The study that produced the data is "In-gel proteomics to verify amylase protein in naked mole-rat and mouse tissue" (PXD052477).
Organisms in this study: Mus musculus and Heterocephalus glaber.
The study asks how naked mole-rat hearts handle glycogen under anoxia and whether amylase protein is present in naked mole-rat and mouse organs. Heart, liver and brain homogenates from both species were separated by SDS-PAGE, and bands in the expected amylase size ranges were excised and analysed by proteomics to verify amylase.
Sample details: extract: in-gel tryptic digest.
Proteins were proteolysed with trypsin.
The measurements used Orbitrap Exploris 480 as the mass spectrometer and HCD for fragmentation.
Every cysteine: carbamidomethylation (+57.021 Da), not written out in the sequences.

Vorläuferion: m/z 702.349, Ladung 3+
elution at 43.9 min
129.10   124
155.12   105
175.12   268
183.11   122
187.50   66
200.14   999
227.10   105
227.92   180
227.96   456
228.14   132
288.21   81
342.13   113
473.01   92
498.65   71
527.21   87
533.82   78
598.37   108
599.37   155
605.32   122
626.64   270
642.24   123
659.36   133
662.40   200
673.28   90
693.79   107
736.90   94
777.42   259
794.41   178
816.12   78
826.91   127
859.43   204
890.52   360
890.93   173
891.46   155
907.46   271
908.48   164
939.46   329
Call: NIPEDNADM(+15.99)AKLDFNLIR
Estimated confidence: probable
Modifications: oxidation on M9
Elemental formula: C90H145N25O31S
Calculated monoisotopic mass: 2104.0259 Da
Intensity explained: 54%
Cleavages seen: 7 of 17
Organism: Heterocephalus glaber
Observed mass: 2104.025 Da
Interpreted peaks:
129.10   124 <?>
155.12   105 <?>
175.12   268 <y1>
183.11   122 <?>
187.50   66 <?>
200.14   999 <a2>
227.10   105 <PE internal>
227.92   180 <?>
227.96   456 <?>
228.14   132 <b2>
288.21   81 <y2>
342.13   113 <PED internal>
473.01   92 <?>
498.65   71 <?>
527.21   87 <?>
533.82   78 <?>
598.37   108 <?>
599.37   155 <?>
605.32   122 <?>
626.64   270 <y16^3+>
642.24   123 <PEDNAD internal>
659.36   133 <?>
662.40   200 <y5>
673.28   90 <?>
693.79   107 <?>
736.90   94 <?>
777.42   259 <y6>
794.41   178 <?>
816.12   78 <?>
826.91   127 <?>
859.43   204 <?>
890.52   360 <y7>
890.93   173 <y15^2+>
891.46   155 <?>
907.46   271 <y16-CH4SO^2+>
908.48   164 <?>
939.46   329 <y16^2+>